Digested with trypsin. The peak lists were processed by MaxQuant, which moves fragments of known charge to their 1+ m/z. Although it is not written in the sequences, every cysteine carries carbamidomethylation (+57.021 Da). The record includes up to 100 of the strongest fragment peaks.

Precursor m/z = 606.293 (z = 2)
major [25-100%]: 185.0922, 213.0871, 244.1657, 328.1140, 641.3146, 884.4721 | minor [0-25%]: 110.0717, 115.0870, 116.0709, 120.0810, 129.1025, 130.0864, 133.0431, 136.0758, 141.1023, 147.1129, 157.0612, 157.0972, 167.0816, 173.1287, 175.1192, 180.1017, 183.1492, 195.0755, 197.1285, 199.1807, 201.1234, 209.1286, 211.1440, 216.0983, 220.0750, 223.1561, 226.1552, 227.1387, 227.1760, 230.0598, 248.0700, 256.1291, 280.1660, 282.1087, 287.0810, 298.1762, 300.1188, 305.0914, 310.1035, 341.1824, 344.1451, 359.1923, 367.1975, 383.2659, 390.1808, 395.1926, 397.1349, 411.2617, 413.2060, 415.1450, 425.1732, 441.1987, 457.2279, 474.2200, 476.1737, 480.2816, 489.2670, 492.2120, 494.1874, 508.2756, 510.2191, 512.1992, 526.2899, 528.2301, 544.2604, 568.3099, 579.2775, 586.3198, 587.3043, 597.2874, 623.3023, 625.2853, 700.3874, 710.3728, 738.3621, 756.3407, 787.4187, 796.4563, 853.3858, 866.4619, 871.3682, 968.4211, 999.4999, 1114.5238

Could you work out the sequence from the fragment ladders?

The 2+ precursor at m/z 606.293 corresponds to a neutral mass of 1210.571 Da.

Reading the y ions from the C-terminus, with water plus a proton (19.018) as the start:
y1 147.1129: +128.0951 = K
y2 244.1657: +97.0528 = P
y3 359.1923: +115.0266 = D
y4 474.2200: +115.0277 = D
y5 587.3043: +113.0843 = L/I
y6 700.3874: +113.0831 = L/I
y7 787.4187: +87.0313 = S
y8 884.4721: +97.0534 = P
y9 999.4999: +115.0278 = D
y10 1114.5238: +115.0239 = D
Difference between MH+ and the last y ion: 97.05 = P

With a proton (1.007) as the starting point, the b ladder from the N-terminus reads:
b2 213.0871: +212.0798 = a gap, perhaps D + P
b3 328.1140: +115.0269 = D
b5 512.1992: +184.0852 = a gap, perhaps P + S
b6 625.2853: +113.0861 = L/I
b7 738.3621: +113.0768 = L/I
b9 968.4211: +230.0590 = perhaps D + D
Whole peptide (MH+, less water) minus the last b ion: 225.15 = a gap, perhaps K + P

The peptide PDDPSLLDDPK is the match, with a theoretical mass of 1210.572 Da. The mass differences alone cannot distinguish L from I.

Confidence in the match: confident, 99%
Ion assignments: 147.1129 is y1+, 244.1657 is y2+, 359.1923 is y3+, 474.2200 is y4+, 587.3043 is y5+, 700.3874 is y6+, 787.4187 is y7+, 884.4721 is y8+, 999.4999 is y9+, 1114.5238 is y10+, 213.0871 is b2+, 328.1140 is b3+, 512.1992 is b5+, 625.2853 is b6+, 738.3621 is b7+, 968.4211 is b9+, 129.1025 is y1-H2O+, 130.0864 is y1-NH3+, 226.1552 is y2-H2O+, 227.1387 is y2-NH3+, 341.1824 is y3-H2O+, 866.4619 is y8-H2O+, 195.0755 is b2-H2O+, 310.1035 is b3-H2O+, 494.1874 is b5-H2O+, 185.0922 is a2+, 300.1188 is a3+, 710.3728 is a7+, 597.2874 is p-H2O++, 173.1287 is int. SL-CO, 199.1807 is int. LL-CO, 201.1234 is int. SL, 227.1760 is int. LL, 280.1660 is int. PSL-H2O, 298.1762 is int. PSL, 344.1451 is int. LDD, 411.2617 is int. PSLL, 413.2060 is int. DPSL, 415.1450 is int. DDPS, 441.1987 is int. LDDP, 457.2279 is int. LLDD, 526.2899 is int. PSLLD, 641.3146 is int. PSLLDD